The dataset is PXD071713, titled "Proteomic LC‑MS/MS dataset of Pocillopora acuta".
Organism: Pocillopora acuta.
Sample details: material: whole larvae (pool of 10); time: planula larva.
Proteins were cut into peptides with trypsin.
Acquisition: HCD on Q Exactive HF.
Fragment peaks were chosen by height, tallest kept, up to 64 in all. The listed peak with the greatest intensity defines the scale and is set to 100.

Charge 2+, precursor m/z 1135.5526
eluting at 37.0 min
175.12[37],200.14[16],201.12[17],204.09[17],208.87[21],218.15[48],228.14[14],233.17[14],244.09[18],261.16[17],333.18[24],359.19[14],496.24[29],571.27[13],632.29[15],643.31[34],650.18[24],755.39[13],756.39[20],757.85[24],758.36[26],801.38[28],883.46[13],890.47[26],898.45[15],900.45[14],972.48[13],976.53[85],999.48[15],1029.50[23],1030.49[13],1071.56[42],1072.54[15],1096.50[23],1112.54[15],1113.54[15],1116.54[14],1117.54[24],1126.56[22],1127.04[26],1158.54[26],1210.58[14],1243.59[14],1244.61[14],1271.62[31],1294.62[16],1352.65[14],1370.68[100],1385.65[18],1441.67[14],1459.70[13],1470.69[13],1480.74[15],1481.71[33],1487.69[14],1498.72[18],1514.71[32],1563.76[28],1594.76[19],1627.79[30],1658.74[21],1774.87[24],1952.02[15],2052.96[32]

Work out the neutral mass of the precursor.
Result 2269.091 Da; calc: (m/z − 1.00728) × 2.

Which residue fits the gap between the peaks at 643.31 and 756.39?
Measured gap 113.08 versus residue mass 113.08: a match to leucine or isoleucine (L/I).

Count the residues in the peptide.
19 residues.

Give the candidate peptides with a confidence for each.
1. SSINRQDVEEINELFYDAK: 0.99

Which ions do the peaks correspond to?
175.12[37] unassigned,200.14[16] y2-H2O,201.12[17] y2-NH3,204.09[17] unassigned,208.87[21] unassigned,218.15[48] y2,228.14[14] unassigned,233.17[14] unassigned,244.09[18] unassigned,261.16[17] unassigned,333.18[24] y3,359.19[14] unassigned,496.24[29] y4,571.27[13] unassigned,632.29[15] unassigned,643.31[34] y5,650.18[24] unassigned,755.39[13] unassigned,756.39[20] y6,757.85[24] b13++,758.36[26] b13++ isotope,801.38[28] b7,883.46[13] unassigned,890.47[26] unassigned,898.45[15] unassigned,900.45[14] b8,972.48[13] unassigned,976.53[85] unassigned,999.48[15] y8,1029.50[23] b9,1030.49[13] unassigned,1071.56[42] unassigned,1072.54[15] unassigned,1096.50[23] unassigned,1112.54[15] unassigned,1113.54[15] unassigned,1116.54[14] unassigned,1117.54[24] unassigned,1126.56[22] precursor-H2O++,1127.04[26] precursor-NH3++,1158.54[26] b10,1210.58[14] unassigned,1243.59[14] unassigned,1244.61[14] unassigned,1271.62[31] b11,1294.62[16] unassigned,1352.65[14] y11-H2O,1370.68[100] unassigned,1385.65[18] b12,1441.67[14] unassigned,1459.70[13] unassigned,1470.69[13] unassigned,1480.74[15] unassigned,1481.71[33] unassigned,1487.69[14] unassigned,1498.72[18] unassigned,1514.71[32] b13,1563.76[28] unassigned,1594.76[19] unassigned,1627.79[30] b14,1658.74[21] unassigned,1774.87[24] b15,1952.02[15] unassigned,2052.96[32] b17

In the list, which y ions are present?
y2, y3, y4, y5, y6 and y8.